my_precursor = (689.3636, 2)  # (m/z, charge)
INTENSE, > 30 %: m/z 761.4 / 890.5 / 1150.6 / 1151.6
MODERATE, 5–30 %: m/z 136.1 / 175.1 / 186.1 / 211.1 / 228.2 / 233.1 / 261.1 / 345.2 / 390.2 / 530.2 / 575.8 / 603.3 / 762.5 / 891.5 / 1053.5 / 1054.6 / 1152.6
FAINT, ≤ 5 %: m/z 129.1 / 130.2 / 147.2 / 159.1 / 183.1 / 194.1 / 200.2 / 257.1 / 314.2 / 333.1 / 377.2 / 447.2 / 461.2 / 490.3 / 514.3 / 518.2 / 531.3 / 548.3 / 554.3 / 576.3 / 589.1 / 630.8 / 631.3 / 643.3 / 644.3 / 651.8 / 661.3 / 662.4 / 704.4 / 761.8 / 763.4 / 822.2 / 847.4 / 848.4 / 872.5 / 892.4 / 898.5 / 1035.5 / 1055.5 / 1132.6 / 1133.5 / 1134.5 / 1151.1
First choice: VQPYEGTIIAMR [99%]
Calculated monoisotopic mass: 1376.7122 Da
Matched intensity: 56%
Source protein: Large ribosomal subunit protein bL19 (rplS, Q119S3)
Protein positions: 49-60
Protein's organism: Trichodesmium erythraeum
Measured neutral mass: 1376.713 Da
Stretches of unproven order: V1-Q2, A10-M11
Annotation: 136.1 = imm Y, 175.1 = y1+, 200.2 = a2+, 211.1 = b2-NH3+, 228.2 = b2+, 377.2 = y3+, 490.3 = y4+, 575.8 = y10++, 603.3 = y5+, 704.4 = y6+, 761.4 = y7+, 872.5 = y8-H2O+, 890.5 = y8+, 891.5 = y8+ 13C, 1035.5 = y9-H2O+, 1053.5 = y9+, 1132.6 = y10-H2O+, 1133.5 = y10-NH3+, 1150.6 = y10+

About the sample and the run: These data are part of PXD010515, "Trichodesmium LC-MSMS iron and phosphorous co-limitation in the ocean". Sampled organism(s): Trichodesmium erythraeum IMS101. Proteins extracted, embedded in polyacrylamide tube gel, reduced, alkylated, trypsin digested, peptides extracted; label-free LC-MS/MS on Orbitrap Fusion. The peptides come from proteins digested with trypsin. The instrument was Orbitrap Fusion. Fragments were measured at unit resolution, so match them within 0.5 m/z.